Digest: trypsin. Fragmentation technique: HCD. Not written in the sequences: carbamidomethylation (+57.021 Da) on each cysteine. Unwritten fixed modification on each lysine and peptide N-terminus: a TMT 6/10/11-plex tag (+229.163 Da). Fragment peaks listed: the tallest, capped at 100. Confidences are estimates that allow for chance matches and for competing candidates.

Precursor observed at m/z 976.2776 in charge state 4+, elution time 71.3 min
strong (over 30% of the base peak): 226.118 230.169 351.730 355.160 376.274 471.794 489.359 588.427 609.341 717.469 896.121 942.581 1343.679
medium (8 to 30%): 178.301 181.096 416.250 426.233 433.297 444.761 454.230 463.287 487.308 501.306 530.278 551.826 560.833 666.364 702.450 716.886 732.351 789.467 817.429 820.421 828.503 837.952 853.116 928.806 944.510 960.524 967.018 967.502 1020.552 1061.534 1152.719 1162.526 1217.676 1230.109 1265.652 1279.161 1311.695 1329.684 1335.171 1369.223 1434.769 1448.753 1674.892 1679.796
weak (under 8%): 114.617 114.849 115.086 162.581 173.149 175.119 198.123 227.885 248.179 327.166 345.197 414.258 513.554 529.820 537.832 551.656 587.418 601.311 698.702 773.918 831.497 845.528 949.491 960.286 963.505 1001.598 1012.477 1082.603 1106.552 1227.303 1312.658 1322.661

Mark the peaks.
[(376.274, "y1 +K"), (489.359, "y2 +L"), (588.427, "y3 +V"), (717.469, "y4 +E"), (845.528, "y5 +Q"), (942.581, "y6 +P"), (471.794, "y6(2+)"), (1152.719, "y8 +PL"), (702.450, "b2 +KD"), (351.730, "b2(2+)"), (831.497, "b3 +E"), (416.250, "b3(2+)"), (444.761, "b4(2+) +G"), (1001.598, "b5 +L"), (501.306, "b5(2+)"), (551.826, "b6(2+) +T"), (1217.676, "b7 +N(deam)"), (609.341, "b7(2+)"), (666.364, "b9(2+) +GG"), (716.886, "b10(2+) +T"), (1674.892, "b12 +LE"), (837.952, "b12(2+)"), (828.503, "y5-NH3"), (414.258, "y5-H2O(2+)"), (198.123, "internal PQ-CO"), (226.118, "internal PQ"), (355.160, "internal PQE"), (454.230, "internal PQEV"), (230.169, "intact tag")]

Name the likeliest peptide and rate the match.
KDEGLTN(deam)GGTLEPAM(ox)PNTYGVEPLPQEVLK
Certainty: 90%